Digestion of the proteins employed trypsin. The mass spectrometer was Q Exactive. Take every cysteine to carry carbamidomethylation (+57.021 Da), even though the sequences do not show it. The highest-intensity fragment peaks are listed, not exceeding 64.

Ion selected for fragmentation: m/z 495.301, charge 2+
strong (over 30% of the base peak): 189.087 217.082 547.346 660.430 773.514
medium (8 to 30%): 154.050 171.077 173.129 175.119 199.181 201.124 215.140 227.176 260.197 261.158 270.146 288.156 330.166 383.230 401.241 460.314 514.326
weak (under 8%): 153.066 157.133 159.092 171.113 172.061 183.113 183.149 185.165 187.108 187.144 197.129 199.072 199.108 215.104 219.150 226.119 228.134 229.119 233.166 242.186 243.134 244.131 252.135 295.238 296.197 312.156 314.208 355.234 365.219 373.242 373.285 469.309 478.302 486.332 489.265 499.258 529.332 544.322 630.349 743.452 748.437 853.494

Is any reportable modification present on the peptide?
No, nothing to report.

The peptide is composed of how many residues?
The peptide has 9 residues.

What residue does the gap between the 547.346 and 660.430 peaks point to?
Peak-to-peak difference 113.084; matches leucine or isoleucine (L/I), residue mass 113.084.

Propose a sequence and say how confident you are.
SELLSSLLK (prob. 0.99)

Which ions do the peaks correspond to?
{"b2": 217.08, "a2": 189.09, "y7": 773.51, "y5": 547.35, "y6": 660.43, "y2": 260.20, "internal LSS-H2O": 270.15, "internal LSS": 288.16, "internal LL-CO": 199.18, "internal LLSS": 401.24, "b3": 330.17, "y4": 460.31, "internal LS-CO": 173.13, "internal LS": 201.12, "internal LL": 227.18, "internal EL-CO": 215.14, "y3": 373.29, "y2-H2O": 242.19, "internal LS-H2O": 183.11, "internal LLS": 314.21, "b3-H2O": 312.16, "internal EL": 243.13, "b2-H2O": 199.07, "internal LLS-H2O": 296.20, "y5-H2O": 529.33}

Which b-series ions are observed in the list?
b2 and b3.